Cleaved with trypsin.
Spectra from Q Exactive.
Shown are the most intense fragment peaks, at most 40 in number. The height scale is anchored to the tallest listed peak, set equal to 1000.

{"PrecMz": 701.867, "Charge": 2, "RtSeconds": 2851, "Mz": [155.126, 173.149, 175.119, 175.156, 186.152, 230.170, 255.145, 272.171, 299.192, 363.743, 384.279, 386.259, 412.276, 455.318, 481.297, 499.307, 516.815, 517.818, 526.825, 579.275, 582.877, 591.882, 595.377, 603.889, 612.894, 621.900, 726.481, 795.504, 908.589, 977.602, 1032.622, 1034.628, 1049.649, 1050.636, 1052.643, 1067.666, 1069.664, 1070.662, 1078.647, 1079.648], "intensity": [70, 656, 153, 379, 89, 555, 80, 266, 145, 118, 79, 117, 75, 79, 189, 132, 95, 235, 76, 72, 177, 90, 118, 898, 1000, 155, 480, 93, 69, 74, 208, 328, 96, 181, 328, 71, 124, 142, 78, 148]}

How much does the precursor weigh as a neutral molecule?
M = (m/z − 1.00728) × 2 = 1401.719 Da.

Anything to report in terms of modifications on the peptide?
Yes, list a TMT 6/10/11-plex tag on the N-terminus, phosphorylation on S1, phosphorylation on S3 and a TMT 6/10/11-plex tag on K5.

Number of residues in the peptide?
Number of residues: 7.

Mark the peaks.
  175.119 y1 +R
  272.171 y2 +P
  726.481 y4 +PK[TMT6plex]
  363.743 y4^2
  255.145 y2-17
  795.504 y5-98
  908.589 y6-98
  412.276 b2-98
  579.275 b3-98
  230.170 tag ion

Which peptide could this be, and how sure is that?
{"[TMT6plex]-S[Phospho]LS[Phospho]PK[TMT6plex]PR": "99%"}

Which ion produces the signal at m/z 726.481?
m/z 726.481 represents y4, namely the last 4 residues (PKPR), charge 1+.